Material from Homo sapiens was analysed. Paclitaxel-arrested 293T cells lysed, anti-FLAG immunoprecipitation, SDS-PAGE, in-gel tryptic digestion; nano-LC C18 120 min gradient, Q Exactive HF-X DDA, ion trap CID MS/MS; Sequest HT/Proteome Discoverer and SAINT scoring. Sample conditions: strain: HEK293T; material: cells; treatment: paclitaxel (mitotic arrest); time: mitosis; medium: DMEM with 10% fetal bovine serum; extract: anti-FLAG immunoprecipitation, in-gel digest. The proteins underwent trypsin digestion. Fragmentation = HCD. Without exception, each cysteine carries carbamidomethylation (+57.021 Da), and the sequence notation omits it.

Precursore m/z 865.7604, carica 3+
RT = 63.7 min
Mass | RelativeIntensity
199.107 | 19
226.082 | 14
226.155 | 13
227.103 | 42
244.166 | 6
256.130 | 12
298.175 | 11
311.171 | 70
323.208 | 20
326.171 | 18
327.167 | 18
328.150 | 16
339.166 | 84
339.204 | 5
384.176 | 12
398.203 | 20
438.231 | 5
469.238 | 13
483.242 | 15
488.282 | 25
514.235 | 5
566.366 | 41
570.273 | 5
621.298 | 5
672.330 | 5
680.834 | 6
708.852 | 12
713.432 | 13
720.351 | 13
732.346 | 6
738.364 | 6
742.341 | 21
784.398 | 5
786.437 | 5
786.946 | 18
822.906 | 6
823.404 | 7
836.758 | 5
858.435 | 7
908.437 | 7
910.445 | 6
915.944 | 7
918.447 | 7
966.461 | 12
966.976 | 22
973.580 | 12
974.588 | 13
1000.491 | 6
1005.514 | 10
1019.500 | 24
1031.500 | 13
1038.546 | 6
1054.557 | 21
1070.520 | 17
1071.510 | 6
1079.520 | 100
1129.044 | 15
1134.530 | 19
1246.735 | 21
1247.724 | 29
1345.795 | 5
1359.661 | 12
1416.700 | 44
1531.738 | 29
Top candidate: AD(-18.01)GIVPETWIDGPKDTSVEDALER, 0.85
Intensity explained: 54%; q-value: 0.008; Species: Homo sapiens; Residues whose order the peaks leave open: A1-G3, P6-E7, P13-K14, S17-V18, E19-D20, A21-R24
Fragment annotation: 488.282 y4, 732.346 y6, 918.447 y8, 1019.500 y9, 1134.530 y10, 1359.661 y12, 1416.700 y13, 708.852 y13++, 1531.738 y14, 822.906 y15++, 915.944 y16++, 966.461 y17++, 1079.520 y19++, 1129.044 y20++, 226.082 b3, 339.166 b4, 438.231 b5, 1070.520 y19-H2O++, 311.171 a4, 326.171 internal VPE, 328.150 internal PET, 398.203 internal DGPK, 742.341 internal PETWID, 823.404 y15++ isotope